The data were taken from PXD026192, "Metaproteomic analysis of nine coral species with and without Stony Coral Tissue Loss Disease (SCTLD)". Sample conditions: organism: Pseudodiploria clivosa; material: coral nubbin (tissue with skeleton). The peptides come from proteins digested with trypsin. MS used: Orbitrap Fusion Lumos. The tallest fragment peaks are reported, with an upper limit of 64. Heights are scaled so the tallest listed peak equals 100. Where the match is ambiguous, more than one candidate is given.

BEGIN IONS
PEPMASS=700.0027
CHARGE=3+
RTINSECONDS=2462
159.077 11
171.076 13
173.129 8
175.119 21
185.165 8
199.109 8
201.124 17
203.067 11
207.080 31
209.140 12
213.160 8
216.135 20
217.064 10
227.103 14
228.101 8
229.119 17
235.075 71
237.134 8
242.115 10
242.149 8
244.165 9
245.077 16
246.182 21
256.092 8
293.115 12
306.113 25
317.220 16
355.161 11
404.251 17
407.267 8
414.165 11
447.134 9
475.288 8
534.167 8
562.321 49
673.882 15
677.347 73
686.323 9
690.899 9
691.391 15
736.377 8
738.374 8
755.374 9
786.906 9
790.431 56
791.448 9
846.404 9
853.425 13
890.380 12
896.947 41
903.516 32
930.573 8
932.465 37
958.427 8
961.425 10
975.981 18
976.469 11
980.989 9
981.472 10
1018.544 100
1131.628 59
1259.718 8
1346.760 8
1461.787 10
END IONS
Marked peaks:
mz,ion
159.077,int(SA)
171.076,b2-CH4SO
201.124,int(ID-CO)
203.067,int(SD)
207.080,a2
216.135,int(SK)
217.064,b2-H2O
229.119,int(ID)
235.075,b2
242.115,b3-CH4SO
245.077,int(DE)
246.182,y2
306.113,b3
317.220,y3
404.251,y4
447.134,int(SDED)
475.288,y5
562.321,y6
673.882,y13^2+
677.347,y7
786.906,y15-H2O^2+
790.431,y8
853.425,y16^2+
896.947,y17^2+
903.516,y9
932.465,y18^2+
975.981,y19^2+
1018.544,y10
1131.628,y11
1259.718,y12
1346.760,y13
1461.787,y14
Likeliest peptide: M[+15.9949]SASDEDSKIDLLDSASAVK
Certainty: near certain, 99%
Modified residues: oxidation on M1
Molecular formula: C85H144N22O37S
Bonds covered: 17 of 19
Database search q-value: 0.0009
Observed mass: 2096.986 Da